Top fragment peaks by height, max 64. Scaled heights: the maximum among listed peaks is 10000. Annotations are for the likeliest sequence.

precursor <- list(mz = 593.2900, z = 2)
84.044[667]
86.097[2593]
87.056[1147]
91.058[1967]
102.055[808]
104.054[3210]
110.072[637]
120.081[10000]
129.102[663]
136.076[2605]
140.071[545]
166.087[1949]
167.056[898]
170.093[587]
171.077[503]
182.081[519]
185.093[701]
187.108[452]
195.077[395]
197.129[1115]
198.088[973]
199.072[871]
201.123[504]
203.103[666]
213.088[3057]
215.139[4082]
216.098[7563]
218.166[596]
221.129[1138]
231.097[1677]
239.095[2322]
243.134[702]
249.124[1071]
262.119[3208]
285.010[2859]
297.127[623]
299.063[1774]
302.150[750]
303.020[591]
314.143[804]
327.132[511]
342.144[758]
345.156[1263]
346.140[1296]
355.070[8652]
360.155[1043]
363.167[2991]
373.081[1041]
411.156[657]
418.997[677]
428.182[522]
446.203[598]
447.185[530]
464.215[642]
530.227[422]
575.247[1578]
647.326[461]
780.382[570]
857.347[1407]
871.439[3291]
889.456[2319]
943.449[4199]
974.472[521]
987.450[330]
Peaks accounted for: 166.087: y1 +F, 297.127: y2 +M, 780.382: y7, 943.449: y8 +Y, 243.134: b2 +EI, 889.456: b8, 871.439: b8-18, 102.055: a1, 215.139: a2, 84.044: imm(E-18), 86.097: imm(L/I), 87.056: imm(N), 104.054: imm(M), 120.081: imm(F), 136.076: imm(Y)
Best candidate: EIYARAANMF
Posterior probability: 0.90
Modified residues: none
Share of listed intensity explained: 37%
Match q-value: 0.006
Protein match: Alpha-soluble NSF attachment protein (NAPA, P54920)
Residues: 43-52
Species: Homo sapiens
Neutral mass: 1184.565 Da
Residues the ladder does not order: E1-I2, A4-N8

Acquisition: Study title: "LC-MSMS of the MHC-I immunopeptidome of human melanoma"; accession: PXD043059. This sample is of Homo sapiens origin. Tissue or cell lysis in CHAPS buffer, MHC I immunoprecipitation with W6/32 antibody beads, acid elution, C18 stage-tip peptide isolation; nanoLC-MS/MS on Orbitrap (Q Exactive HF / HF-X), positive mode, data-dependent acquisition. No protease was used to prepare these peptides.